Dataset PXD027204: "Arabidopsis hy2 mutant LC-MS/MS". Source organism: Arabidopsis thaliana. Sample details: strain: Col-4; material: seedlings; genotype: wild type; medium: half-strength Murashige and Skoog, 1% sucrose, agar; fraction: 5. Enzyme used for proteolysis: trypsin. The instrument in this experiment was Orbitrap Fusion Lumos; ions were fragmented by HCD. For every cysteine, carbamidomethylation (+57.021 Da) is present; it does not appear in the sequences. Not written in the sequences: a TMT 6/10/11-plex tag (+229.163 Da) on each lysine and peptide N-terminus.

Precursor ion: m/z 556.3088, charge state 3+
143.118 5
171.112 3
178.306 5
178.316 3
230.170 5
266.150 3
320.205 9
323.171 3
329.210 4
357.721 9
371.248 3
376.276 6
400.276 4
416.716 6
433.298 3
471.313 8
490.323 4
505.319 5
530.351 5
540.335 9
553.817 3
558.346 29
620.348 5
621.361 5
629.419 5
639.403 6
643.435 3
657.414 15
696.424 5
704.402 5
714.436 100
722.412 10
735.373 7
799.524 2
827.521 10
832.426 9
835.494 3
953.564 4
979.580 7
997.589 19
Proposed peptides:
1. LFMTLPDDEK	99%
Modified residues: only the fixed ones
Chemical formula: C70[13C]8H125N13[15N]2O22S
Backbone bonds with an ion: 8 of 9
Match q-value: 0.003
From protein: Oil body-associated protein 1A (OBAP1A, Q9ZVY7)
Protein positions: 100-109
Measured neutral mass: 1665.905 Da
Order taken from the database: L1-F2
Ion assignments:
mz,ion
376.28,y1
505.32,y2
620.35,y3
735.37,y4
832.43,y5
416.72,y5++
490.32,b2
621.36,b3
722.41,b4
835.49,b5
704.40,b4-H2O
230.17,tag ion